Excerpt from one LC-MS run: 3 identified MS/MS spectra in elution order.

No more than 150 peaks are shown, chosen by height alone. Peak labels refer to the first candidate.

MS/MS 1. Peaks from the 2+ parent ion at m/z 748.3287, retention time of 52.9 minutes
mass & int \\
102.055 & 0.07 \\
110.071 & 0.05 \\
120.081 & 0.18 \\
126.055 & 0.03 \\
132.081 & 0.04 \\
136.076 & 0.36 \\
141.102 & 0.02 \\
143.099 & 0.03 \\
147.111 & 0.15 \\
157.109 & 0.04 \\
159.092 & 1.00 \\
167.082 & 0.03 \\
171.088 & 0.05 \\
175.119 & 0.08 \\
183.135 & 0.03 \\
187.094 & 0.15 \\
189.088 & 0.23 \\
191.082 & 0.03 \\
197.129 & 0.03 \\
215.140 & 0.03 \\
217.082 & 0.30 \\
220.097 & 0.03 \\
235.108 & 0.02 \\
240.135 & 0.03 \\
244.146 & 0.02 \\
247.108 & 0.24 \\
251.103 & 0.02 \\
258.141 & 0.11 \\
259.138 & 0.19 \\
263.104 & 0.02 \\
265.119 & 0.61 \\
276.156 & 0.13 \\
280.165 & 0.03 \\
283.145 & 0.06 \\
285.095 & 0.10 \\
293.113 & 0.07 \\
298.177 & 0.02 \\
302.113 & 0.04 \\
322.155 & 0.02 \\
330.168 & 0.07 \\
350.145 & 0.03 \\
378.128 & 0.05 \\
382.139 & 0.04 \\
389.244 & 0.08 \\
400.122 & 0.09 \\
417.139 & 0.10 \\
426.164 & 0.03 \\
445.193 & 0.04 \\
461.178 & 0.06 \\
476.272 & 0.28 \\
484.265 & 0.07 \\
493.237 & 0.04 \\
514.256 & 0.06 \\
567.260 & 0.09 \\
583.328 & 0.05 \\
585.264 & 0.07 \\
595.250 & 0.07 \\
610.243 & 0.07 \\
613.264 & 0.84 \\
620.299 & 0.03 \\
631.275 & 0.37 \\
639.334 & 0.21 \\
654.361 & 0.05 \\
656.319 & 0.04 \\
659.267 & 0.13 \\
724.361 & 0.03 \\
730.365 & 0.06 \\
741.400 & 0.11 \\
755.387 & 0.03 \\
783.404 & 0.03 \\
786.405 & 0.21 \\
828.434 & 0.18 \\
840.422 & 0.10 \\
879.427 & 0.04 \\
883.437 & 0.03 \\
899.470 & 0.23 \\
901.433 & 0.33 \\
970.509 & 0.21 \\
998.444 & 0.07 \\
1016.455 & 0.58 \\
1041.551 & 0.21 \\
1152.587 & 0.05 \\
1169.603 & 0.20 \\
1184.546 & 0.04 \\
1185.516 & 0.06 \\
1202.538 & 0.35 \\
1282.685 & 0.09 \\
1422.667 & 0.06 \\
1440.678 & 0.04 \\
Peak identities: 147.111 y1 +K, 276.156 y2 +E, 389.244 y3 +L, 476.272 y4 +S, 639.334 y5 +Y, 786.405 y6 +F, 901.433 y7 +D, 1016.455 y8 +D, 1202.538 y9 +W, 293.113 b2 +EY, 258.141 y2-H2O, 998.444 y8-H2O, 1185.516 y9-NH3, 461.178 b3-H2O, 102.055 a1, 265.119 a2, 235.108 int(DF-CO), 251.103 int(YS), 263.104 int(DF), 302.113 int(WD), 330.168 int(SLE), 378.128 int(DDF), 417.139 int(WDD), 426.164 int(DFY), 120.081 imm. F, 136.076 imm. Y, 159.092 imm. W
Ranked matches:
- EYWDDFYSLEK selected as M+1	almost certain
Matched intensity: 48%; Bonds covered: 9 of 10; Precursor neutral mass: 1494.643 Da (M+1 peak)

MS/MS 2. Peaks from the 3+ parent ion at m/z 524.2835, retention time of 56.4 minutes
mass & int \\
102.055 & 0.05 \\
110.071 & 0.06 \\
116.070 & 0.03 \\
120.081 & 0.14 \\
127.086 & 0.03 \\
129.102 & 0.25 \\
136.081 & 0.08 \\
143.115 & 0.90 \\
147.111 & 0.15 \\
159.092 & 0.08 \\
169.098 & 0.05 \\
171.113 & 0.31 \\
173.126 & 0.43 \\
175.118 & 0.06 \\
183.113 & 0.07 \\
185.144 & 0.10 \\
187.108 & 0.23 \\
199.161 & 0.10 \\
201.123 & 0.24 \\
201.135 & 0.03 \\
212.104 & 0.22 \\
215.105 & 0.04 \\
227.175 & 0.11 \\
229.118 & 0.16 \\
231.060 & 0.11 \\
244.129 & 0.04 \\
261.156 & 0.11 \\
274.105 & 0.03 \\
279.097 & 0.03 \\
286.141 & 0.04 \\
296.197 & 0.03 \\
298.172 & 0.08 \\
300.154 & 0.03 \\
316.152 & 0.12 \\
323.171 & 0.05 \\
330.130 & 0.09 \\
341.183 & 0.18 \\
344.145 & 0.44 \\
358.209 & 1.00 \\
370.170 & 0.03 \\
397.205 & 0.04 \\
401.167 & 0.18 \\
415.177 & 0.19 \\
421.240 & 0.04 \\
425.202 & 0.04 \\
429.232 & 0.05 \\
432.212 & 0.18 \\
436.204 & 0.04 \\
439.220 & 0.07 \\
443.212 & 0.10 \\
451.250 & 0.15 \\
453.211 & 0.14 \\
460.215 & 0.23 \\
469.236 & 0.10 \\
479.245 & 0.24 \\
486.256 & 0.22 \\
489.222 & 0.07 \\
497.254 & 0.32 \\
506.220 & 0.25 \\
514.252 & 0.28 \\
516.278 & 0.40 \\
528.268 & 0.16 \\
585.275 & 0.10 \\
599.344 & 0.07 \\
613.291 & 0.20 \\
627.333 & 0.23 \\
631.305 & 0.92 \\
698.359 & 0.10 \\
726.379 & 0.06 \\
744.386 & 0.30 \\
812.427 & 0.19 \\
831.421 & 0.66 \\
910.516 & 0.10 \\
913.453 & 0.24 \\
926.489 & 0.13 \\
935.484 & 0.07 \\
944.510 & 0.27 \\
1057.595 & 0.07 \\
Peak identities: 147.111 y1 +K, 261.156 y2 +N, 358.209 y3 +P, 516.278 y5 +GT, 631.305 y6 +D, 316.152 y6++, 744.386 y7 +L, 831.421 y8 +S, 944.510 y9 +L, 1057.595 y10 +L, 171.113 b2 +AV, 286.141 b3 +D, 401.167 b4 +D, 514.252 b5 +L, 627.333 b6 +L, 129.102 y1-H2O, 244.129 y2-NH3, 341.183 y3-NH3, 613.291 y6-H2O, 726.379 y7-H2O, 926.489 y9-H2O, 143.115 a2, 486.256 a5, 599.344 a6, 183.113 int(LS-H2O), 187.108 int(VD-CO), 201.123 int(LS), 212.104 int(PN), 215.105 int(VD), 227.175 int(LL), 229.118 int(DL), 231.060 int(DD), 274.105 int(DGT), 330.130 int(VDD), 344.145 int(DDL), 370.170 int(GTPN), 429.232 int(LSLD), 443.212 int(VDDL)
Ranked matches:
- AVDDLLLSLDGTPNK	almost certain
Matched intensity: 67%; Bonds covered: 12 of 14; Precursor neutral mass: 1569.829 Da

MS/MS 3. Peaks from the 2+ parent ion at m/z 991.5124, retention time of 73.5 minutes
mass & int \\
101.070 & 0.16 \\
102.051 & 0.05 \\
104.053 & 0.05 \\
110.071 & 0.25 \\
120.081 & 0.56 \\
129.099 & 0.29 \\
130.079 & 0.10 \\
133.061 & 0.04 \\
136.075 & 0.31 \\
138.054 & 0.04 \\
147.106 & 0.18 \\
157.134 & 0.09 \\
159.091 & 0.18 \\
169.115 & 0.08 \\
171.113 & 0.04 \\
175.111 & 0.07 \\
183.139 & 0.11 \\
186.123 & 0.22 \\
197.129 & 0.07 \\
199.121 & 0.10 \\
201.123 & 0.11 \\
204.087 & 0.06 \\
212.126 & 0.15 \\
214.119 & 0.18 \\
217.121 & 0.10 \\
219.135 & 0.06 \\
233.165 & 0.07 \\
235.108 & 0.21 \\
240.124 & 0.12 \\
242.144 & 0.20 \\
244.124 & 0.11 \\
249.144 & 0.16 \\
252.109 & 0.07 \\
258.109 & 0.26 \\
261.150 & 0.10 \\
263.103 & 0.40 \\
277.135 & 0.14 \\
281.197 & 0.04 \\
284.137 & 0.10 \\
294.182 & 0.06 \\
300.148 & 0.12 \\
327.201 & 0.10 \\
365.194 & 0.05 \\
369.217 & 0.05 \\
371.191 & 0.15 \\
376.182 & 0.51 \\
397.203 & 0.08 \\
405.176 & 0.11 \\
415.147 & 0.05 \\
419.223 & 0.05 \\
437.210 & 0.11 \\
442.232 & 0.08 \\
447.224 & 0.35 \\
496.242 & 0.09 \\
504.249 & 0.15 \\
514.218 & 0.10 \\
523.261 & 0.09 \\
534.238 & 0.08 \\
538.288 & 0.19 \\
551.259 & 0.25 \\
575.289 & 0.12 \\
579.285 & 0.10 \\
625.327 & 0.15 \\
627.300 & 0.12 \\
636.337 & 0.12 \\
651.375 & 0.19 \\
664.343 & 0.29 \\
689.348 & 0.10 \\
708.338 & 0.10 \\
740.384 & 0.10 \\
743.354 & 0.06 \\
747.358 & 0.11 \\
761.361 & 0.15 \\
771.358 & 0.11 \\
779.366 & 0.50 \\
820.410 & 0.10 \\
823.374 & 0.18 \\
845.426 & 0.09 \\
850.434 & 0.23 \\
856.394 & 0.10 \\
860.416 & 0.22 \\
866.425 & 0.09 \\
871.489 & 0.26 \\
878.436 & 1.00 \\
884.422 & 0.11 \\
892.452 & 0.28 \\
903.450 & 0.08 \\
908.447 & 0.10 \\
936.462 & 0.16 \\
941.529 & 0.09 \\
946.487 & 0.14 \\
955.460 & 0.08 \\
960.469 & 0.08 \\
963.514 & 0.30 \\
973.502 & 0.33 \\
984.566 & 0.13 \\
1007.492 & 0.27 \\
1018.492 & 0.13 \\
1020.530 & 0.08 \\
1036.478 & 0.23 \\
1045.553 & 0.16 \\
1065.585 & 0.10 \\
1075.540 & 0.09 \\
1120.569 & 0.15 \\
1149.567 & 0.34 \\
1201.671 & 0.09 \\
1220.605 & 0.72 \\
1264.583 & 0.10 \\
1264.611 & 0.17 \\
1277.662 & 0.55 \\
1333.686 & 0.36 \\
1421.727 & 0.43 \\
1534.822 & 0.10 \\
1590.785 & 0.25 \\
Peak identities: 538.288 y4, 651.375 y5 +I, 1065.585 y9, 1277.662 y11 +PD, 1421.727 y13 +GS, 1534.822 y14 +L, 263.103 b2 +DF, 376.182 b3 +I, 447.224 b4 +A, 235.108 a2, 415.147 int(PDSD), 514.218 int(PDSDV), 627.300 int(PDSDVI), 120.081 imm. F, 136.075 imm. Y
Ranked matches:
- DFIALGSPDSDVIIYDLK selected as M+1	highly likely
Matched intensity: 22%; Bonds covered: 8 of 17; Precursor neutral mass: 1981.010 Da (M+1 peak)

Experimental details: Enzyme: trypsin.